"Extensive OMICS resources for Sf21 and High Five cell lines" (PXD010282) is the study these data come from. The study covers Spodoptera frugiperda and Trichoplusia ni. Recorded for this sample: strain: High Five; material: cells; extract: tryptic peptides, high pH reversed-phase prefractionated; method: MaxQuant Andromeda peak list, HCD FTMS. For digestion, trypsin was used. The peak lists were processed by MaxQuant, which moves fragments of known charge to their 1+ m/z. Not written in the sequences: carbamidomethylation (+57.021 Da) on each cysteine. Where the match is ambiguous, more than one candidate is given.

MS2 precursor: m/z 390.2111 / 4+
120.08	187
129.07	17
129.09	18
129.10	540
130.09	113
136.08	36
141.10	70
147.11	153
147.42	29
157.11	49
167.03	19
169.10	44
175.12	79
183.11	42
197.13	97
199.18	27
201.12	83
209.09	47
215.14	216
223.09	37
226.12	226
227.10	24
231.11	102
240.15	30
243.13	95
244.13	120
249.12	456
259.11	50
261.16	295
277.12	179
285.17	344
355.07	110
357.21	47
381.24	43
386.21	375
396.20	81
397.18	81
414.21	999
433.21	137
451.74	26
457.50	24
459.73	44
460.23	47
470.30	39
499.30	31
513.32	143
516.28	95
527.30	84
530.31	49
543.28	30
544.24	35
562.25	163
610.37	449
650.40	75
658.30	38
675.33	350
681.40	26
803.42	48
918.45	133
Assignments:
129.10	y1-18
130.09	y1-17
147.11	y1
215.14	int(EI-28)
243.13	int(EI)
244.13	y2-17
261.16	y2
285.17	b2
357.21	int(LDK)
386.21	a3
396.20	b3-18
397.18	b3-17
414.21	b3
433.21	y4
459.73	y8^2
460.23	y8^2 iso1
470.30	int(ILDK)
499.30	a4
516.28	y9^2
527.30	b4
544.24	y5-18
562.25	y5
658.30	y6-17
675.33	y6
803.42	y7
918.45	y8
Interpretation: RQEILDKLEGDNK (almost certain)
Modified residues: none
Elemental formula: C65H112N20O24
Precursor error: -0.3 ppm
Share of listed intensity explained: 62%
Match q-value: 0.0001
From protein: Protein-lysine N-methyltransferase LOC113504911 (LOC113504911, A0A7E5WR27)
Residues: 28-40
Residues the ladder does not order: R1-Q2, G10-D11